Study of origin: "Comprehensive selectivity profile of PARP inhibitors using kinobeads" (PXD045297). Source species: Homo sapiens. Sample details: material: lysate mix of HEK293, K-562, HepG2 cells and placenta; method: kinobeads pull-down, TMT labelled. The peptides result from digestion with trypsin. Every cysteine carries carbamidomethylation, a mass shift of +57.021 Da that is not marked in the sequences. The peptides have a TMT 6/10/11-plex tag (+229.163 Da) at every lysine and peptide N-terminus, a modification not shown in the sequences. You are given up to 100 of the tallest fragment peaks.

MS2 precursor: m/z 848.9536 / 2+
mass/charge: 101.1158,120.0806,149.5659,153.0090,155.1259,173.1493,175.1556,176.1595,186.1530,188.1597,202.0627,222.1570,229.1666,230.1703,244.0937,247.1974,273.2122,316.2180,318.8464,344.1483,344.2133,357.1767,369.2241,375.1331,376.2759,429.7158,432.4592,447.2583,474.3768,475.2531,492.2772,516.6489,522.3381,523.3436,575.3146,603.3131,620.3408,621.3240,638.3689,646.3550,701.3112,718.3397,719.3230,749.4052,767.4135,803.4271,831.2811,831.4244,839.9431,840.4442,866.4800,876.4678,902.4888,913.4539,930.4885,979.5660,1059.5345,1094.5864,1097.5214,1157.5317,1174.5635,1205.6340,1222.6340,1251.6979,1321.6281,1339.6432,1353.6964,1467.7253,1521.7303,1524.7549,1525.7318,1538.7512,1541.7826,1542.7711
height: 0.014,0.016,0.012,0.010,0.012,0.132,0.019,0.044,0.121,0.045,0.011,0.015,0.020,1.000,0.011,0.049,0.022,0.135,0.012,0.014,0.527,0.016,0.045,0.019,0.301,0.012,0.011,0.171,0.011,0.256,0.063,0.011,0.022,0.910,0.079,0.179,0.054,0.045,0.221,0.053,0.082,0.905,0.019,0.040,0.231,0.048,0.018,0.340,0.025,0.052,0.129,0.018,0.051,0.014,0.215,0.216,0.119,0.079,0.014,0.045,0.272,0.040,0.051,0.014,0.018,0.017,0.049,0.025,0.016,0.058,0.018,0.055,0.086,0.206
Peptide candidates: {"NMQDLVEDFK": "almost certain"}
Modifications: only the fixed ones | Calculated mass: 1695.8908 Da | Matched intensity: 81% | Cleavages seen: 9 of 9 | Source protein: Keratin, type II cytoskeletal 5 (KRT5, P13647) | Organism: Homo sapiens
Fragment annotation: [(376.2759, "y1"), (523.3436, "y2"), (638.3689, "y3"), (767.4135, "y4"), (866.4800, "y5"), (979.5660, "y6"), (1094.5864, "y7"), (1353.6964, "y9"), (344.2133, "b1"), (475.2531, "b2"), (603.3131, "b3"), (718.3397, "b4"), (831.4244, "b5"), (930.4885, "b6"), (1059.5345, "b7"), (1174.5635, "b8"), (1321.6281, "b9"), (749.4052, "y4-H2O"), (1205.6340, "y8-NH3"), (701.3112, "b4-NH3"), (1157.5317, "b8-NH3"), (316.2180, "a1"), (447.2583, "a2"), (575.3146, "a3"), (803.4271, "a5"), (839.9431, "p-H2O²⁺"), (840.4442, "p-NH3²⁺"), (244.0937, "QD internal"), (357.1767, "QDL internal"), (375.1331, "MQD internal"), (120.0806, "imm F"), (230.1703, "tag ion")]